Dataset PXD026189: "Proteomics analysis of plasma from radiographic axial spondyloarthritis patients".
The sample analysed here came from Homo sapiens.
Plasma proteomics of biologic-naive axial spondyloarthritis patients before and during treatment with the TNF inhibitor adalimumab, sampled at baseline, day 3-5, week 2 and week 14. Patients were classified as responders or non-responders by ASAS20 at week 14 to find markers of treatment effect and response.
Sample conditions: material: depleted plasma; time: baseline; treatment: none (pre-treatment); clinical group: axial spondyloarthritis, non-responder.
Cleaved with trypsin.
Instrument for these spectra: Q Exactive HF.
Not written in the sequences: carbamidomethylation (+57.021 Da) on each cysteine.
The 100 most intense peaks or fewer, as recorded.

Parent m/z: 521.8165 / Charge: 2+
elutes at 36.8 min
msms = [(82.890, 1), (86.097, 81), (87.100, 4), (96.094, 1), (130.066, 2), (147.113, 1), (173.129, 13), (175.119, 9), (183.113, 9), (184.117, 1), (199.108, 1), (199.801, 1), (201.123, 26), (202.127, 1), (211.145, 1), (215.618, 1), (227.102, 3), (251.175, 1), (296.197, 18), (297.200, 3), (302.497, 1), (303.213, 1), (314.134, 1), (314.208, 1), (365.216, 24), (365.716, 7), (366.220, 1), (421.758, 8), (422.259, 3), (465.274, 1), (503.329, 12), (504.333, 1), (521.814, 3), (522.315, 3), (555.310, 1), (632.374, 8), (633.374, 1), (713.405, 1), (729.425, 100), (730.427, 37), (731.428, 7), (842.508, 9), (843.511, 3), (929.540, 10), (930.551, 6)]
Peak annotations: 86.10 imm. L/I, 87.10 imm. L/I isotope, 173.13 a2, 175.12 y1, 183.11 b2-H2O, 184.12 b2-H2O isotope, 199.11 internal PE-CO, 201.12 b2, 202.13 b2 isotope, 211.15 internal LP, 227.10 internal PE, 296.20 b3-H2O, 297.20 b3-H2O isotope, 303.21 y2, 314.13 internal PES, 314.21 b3, 365.22 y6^2, 365.72 y6^2 isotope, 366.22 y6^2 2nd isotope, 421.76 y7^2, 422.26 y7^2 isotope, 465.27 y8^2, 503.33 y4, 504.33 y4 isotope, 521.81 p^2, 522.32 p^2 isotope, 555.31 internal PESLK, 632.37 y5, 633.37 y5 isotope, 729.43 y6, 730.43 y6 isotope, 731.43 y6 2nd isotope, 842.51 y7, 843.51 y7 isotope, 929.54 y8, 930.55 y8 isotope
Candidate: ISLPESLKR
Confidence in the match: 0.99
Modified residues: none
Chemical formula: C46H83N13O14
Calculated monoisotopic mass: 1041.6182 Da
Protein's organism: Homo sapiens
Observed mass: 1041.618 Da
Order not shown by the fragments: S6-L7